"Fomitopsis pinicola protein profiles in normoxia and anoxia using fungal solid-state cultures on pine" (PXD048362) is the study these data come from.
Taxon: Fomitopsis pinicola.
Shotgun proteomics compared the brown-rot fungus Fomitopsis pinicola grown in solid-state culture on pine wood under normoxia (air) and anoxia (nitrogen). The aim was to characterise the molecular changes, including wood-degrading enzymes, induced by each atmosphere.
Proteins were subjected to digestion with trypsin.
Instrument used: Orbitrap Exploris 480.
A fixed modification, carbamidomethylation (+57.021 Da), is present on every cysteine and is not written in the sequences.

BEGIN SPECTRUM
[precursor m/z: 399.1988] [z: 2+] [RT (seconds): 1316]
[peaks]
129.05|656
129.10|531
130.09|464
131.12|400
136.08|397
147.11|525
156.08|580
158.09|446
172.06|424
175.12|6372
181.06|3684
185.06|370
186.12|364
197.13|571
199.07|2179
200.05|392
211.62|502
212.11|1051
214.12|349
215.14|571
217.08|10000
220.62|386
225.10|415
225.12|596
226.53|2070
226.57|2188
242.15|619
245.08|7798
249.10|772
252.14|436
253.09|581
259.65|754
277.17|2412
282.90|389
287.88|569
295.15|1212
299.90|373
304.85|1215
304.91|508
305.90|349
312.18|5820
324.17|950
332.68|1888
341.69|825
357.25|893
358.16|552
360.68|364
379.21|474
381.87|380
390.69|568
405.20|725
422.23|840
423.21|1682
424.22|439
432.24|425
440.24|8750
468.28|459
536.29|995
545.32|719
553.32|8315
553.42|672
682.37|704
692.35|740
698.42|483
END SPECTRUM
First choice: DEAGLHR (likely)
Peak identities: 158.09 = y1-NH3 | 175.12 = y1 | 217.08 = a2 | 242.15 = int AGL | 245.08 = b2 | 277.17 = y5 2+ | 295.15 = y2-NH3 | 312.18 = y2 | 332.68 = y6-H2O 2+ | 341.69 = y6 2+ | 379.21 = int AGLH | 390.69 = parent-NH3 2+ | 536.29 = y5-NH3 | 553.32 = y5 | 682.37 = y6